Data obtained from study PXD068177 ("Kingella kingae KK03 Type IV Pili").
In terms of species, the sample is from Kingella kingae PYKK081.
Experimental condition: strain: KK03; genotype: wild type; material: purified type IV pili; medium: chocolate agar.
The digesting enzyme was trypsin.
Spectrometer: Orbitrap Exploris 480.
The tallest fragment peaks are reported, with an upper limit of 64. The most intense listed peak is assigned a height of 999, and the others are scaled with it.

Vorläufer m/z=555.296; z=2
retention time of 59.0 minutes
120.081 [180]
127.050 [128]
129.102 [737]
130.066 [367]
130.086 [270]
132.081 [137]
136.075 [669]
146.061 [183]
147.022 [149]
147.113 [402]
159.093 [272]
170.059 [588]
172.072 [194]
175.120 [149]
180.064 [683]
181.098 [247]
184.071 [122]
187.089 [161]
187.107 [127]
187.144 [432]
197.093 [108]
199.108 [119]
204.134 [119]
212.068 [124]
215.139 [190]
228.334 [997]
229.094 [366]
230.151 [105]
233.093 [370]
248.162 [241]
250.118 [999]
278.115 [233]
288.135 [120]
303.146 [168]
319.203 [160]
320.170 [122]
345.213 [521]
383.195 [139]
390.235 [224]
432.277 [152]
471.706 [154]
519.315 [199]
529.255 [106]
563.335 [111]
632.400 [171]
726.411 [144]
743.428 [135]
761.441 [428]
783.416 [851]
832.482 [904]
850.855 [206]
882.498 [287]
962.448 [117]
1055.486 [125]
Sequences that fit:
1. NYAELSLATK (near certain)
Modified residues: none | Chemical formula: C49H80N12O17 | Theoretical neutral mass: 1108.5764 Da | Share of listed intensity explained: 37% | Cleavages seen: 8 of 9 | Observed mass: 1108.577 Da | Order not fixed by the main ion series: N1-Y2
Explained peaks: 129.102 is y1-H2O, 130.086 is y1-NH3, 136.075 is imm Y, 147.113 is y1, 230.151 is y2-H2O, 248.162 is y2, 250.118 is a2, 278.115 is b2, 319.203 is y3, 432.277 is y4, 519.315 is y5, 632.400 is y6, 743.428 is y7-H2O, 761.441 is y7, 832.482 is y8